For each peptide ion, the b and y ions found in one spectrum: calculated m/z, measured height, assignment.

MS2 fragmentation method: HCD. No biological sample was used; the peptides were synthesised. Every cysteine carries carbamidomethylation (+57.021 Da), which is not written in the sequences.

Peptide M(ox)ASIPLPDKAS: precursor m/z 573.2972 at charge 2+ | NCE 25
mz[106.050]=3 [y1]
mz[177.087]=2 [y2]
mz[219.080]=31 [b2]
mz[305.182]=3 [y3]
mz[306.112]=10 [b3]
mz[364.203]=4 [y7^2]
mz[419.196]=13 [b4]
mz[485.257]=2 [b9^2]
mz[517.262]=33 [y5]
mz[520.776]=10 [b10^2]
mz[629.333]=4 [b6]
mz[727.398]=100 [y7]
mz[840.483]=8 [y8]
mz[927.515]=16 [y9]

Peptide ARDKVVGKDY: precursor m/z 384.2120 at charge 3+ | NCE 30
mz[182.081]=15 [y1]
mz[228.146]=9 [b2]
mz[236.137]=6 [b4^2]
mz[285.672]=52 [b5^2]
mz[291.150]=6 [y5^2]
mz[297.108]=8 [y2]
mz[335.206]=7 [b6^2]
mz[343.172]=24 [b3]
mz[425.203]=14 [y3]
mz[427.764]=22 [b8^2]
mz[471.267]=100 [b4]
mz[482.225]=58 [y4]
mz[485.277]=10 [b9^2]
mz[570.336]=24 [b5]
mz[581.293]=37 [y5]
mz[669.404]=10 [b6]
mz[680.361]=3 [y6]
mz[726.426]=8 [b7]

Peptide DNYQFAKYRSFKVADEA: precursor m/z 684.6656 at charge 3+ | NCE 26
mz[219.098]=14 [y2]
mz[230.077]=100 [b2]
mz[334.124]=6 [y3]
mz[393.140]=31 [b3]
mz[405.162]=6 [y4]
mz[511.767]=8 [y9^2]
mz[521.199]=8 [b4]
mz[593.299]=32 [y10^2]
mz[593.786]=20 [b9^2]
mz[632.325]=5 [y6]
mz[657.346]=26 [y11^2]
mz[668.267]=9 [b5]
mz[692.865]=45 [y12^2]
mz[710.836]=8 [b11^2]
mz[766.399]=88 [y13^2]
mz[774.883]=14 [b12^2]
mz[824.418]=17 [b13^2]
mz[830.428]=78 [y14^2]
mz[859.936]=32 [b14^2]
mz[866.425]=6 [y8]
mz[911.960]=62 [y15^2]
mz[917.450]=34 [b15^2]
mz[981.971]=9 [b16^2]

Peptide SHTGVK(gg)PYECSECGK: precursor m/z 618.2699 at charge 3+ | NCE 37
mz[147.113]=11 [y1]
mz[204.134]=14 [y2]
mz[225.098]=100 [b2]
mz[326.146]=17 [b3]
mz[364.165]=50 [y3]
mz[383.167]=15 [b4]
mz[482.236]=33 [b5]
mz[493.208]=13 [y4]
mz[580.240]=24 [y5]
mz[686.287]=4 [y10^2]
mz[724.374]=14 [b6]
mz[740.270]=47 [y6]
mz[869.313]=40 [y7]
mz[1032.376]=23 [y8]
mz[1129.429]=54 [y9]